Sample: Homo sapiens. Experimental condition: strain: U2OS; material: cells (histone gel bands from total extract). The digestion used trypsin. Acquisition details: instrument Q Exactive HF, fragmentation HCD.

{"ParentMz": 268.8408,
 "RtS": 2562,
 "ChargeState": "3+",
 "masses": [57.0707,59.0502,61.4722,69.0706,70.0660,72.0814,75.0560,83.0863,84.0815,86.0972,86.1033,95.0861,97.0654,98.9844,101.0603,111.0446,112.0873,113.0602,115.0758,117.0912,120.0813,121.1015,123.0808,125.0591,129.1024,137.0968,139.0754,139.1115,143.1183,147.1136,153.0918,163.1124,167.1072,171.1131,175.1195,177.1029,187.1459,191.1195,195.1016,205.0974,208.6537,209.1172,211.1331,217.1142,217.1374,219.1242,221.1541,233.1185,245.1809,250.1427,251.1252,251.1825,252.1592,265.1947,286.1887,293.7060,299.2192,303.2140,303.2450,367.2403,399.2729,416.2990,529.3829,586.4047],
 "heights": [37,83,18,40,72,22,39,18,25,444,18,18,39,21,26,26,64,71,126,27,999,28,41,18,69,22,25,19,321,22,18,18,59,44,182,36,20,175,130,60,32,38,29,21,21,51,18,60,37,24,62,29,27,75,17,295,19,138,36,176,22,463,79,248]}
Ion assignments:
120.08	immonium F
416.30	y3
86.10	immonium L/I
143.12	internal GI-CO
293.71	y5++
586.40	y5
175.12	y1
367.24	y6++
191.12	a2
303.21	y2
529.38	y4
265.19	y4++
112.09	immonium R-NH3
205.10	internal FG
171.11	internal GI
177.10	internal FG-CO
208.65	y3++
84.08	immonium K-NH3
399.27	y3-NH3
286.19	y2-NH3
ID: AFGILKR [0.99]
Mods: none; Formula: C38H65N11O8; Calculated mass: 803.5018 Da; Bond coverage: 6 of 6; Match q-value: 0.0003; Protein match: Fumarate hydratase, mitochondrial (FH, P07954); Measured neutral mass: 803.501 Da; Order not fixed by the main ion series: none